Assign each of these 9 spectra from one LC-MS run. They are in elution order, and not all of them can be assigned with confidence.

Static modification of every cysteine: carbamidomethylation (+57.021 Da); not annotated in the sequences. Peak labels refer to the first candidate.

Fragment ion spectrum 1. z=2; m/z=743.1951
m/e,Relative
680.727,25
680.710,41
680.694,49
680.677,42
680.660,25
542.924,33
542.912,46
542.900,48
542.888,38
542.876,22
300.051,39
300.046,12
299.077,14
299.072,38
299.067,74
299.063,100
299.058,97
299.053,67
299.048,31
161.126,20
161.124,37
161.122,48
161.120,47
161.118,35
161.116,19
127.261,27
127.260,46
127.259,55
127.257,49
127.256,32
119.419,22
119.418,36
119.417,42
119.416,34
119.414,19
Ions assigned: no assignments
ID: not identified

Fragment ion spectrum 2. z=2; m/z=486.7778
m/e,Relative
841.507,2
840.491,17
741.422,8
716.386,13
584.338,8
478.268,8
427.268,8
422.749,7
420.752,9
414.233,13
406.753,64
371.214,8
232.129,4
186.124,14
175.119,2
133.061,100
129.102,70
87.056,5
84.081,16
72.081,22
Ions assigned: immonium V = 72.081; immonium K-NH3 = 84.081; immonium N = 87.056; y1 = 133.061; internal GK = 186.124; y2 = 232.129; b8++ = 371.214; y8-NH3++ = 414.233; b9++ = 420.752; y8++ = 422.749; b5 = 427.268; prec-NH3++ = 478.268; y7 = 716.386; b8 = 741.422; b9 = 840.491
ID: AGKGLKDAVN
Match probability: 85%
Competing matches: anything else, probability 15%
Bond coverage: 5 of 9 | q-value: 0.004 | From protein: DNA-binding protein HU-beta (hupB, Q88KI7)

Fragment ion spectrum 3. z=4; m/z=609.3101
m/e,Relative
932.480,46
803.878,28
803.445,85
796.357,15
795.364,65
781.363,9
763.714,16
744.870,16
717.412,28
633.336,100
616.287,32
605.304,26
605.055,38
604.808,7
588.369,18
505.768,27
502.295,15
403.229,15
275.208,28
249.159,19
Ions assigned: no assignments
ID: no reliable match

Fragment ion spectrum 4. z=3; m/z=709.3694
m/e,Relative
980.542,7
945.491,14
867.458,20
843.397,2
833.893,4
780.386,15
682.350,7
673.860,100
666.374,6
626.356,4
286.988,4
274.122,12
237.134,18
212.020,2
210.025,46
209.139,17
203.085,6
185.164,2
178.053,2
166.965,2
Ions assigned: a2 = 209.139; b2 = 237.134; y11++ = 673.860; b7 = 780.386; y16++ = 945.491
ID: HVLLSDDPRVDQALTQYR
Match probability: 60%
Competing matches: anything else, probability 40%

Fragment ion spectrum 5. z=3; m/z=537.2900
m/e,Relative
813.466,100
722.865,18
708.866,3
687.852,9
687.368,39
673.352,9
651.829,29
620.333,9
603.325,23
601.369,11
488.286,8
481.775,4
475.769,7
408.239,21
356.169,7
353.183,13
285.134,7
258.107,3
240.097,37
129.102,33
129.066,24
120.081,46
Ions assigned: immonium F = 120.081; b2-H2O = 240.097; b2 = 258.107; internal FH = 285.134; b3-H2O = 353.183; internal AFH = 356.169; y8++ = 475.769; y5 = 603.325; y11++ = 620.333; y7 = 813.466
ID: EQLAAFHPLPVTMR
Match probability: 90%
Competing matches: none found
Bond coverage: 5 of 13 | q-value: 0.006 | From protein: phosphoenolpyruvate--protein phosphotransferase (ptsP, Q88CN5)

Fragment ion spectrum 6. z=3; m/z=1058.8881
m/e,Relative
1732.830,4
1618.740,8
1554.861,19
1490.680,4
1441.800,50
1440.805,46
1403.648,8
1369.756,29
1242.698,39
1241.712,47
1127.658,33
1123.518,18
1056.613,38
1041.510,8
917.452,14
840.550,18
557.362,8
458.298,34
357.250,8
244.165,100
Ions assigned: no assignments
ID: no reliable match
Seems to contain ions of: AKFMGPEGVGNDSISQIAQNASEGLLVTLPK/3 at m/z 1057.88, with y2 = 244.165; y3 = 357.250; y4 = 458.298; y5 = 557.362; y8 = 840.550; b9 = 917.452; y12 = 1241.712; y14 = 1440.805

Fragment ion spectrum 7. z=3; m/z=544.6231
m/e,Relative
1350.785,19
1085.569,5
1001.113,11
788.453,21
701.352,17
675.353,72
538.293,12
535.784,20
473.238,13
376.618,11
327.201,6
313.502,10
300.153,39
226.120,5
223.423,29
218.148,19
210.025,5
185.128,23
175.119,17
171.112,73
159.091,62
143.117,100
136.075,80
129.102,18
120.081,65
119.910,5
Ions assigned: no assignments
ID: no confident match

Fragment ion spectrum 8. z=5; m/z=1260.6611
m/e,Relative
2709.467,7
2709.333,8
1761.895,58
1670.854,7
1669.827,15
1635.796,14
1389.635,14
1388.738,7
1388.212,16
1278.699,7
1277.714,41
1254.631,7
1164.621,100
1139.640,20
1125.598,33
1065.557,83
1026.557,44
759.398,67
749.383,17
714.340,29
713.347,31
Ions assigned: no assignments
ID: unassigned

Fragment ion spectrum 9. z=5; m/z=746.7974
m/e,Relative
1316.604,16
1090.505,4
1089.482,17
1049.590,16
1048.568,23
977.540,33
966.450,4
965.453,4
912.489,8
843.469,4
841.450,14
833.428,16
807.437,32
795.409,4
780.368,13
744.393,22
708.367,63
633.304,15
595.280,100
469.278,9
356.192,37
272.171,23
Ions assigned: no assignments
ID: no confident match

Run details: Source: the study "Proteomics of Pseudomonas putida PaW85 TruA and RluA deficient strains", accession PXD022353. In terms of species, the sample is from Pseudomonas putida KT2440. Sample conditions: strain: PaW85 (KT2440 isogenic); material: whole cells; genotype: rluA deletion; medium: M9 glucose + casamino acids; time: mid-log phase. Protein cleavage by trypsin. The data come from LTQ Orbitrap XL.